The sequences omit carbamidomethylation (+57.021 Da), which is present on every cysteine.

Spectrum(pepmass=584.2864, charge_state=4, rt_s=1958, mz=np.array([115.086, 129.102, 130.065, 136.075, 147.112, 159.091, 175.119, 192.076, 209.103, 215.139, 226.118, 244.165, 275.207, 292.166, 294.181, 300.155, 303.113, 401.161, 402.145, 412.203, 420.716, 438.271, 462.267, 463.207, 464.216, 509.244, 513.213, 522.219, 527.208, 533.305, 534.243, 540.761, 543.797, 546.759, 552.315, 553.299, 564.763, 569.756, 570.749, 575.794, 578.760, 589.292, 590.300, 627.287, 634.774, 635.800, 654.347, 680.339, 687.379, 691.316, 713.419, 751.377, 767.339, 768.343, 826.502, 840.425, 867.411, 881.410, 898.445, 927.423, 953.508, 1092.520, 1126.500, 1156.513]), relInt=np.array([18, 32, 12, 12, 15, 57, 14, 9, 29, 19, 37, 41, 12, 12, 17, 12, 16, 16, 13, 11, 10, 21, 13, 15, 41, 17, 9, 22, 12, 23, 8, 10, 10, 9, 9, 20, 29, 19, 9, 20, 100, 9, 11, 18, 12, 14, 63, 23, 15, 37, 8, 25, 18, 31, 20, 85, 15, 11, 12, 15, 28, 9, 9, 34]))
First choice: AHEDKPMSM(ox)LPQIWTDYKK
Estimated confidence: 55%
Not ruled out: AHEDKPM(ox)SMLPQIWTDYKK, 45%
The site of the modification is ambiguous.
Precursor neutral mass: 2333.116 Da
Peak labels, taking the likeliest candidate: y1-H2O 129.10; imm. Y 136.08; y1 147.11; imm. W 159.09; b2 209.10; internal PQ 226.12; y2 275.21; internal YK 292.17; y6-NH3++ 412.20; y6++ 420.72; y3 438.27; b9-H2O++ 513.21; b9++ 522.22; y4 553.30; b10-H2O++ 569.76; b10++ 578.76; b11++ 627.29; y5 654.35; b12++ 691.32; y6 840.43; y7 953.51; b10-CH4SO 1092.52; b10 1156.51

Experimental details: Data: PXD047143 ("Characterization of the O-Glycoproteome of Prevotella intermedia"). Biological source: Prevotella intermedia ATCC 25611 = DSM 20706. Conditions of this sample: strain: ATCC 25611. Proteins were proteolysed with trypsin. MS instrument: Orbitrap Fusion Lumos.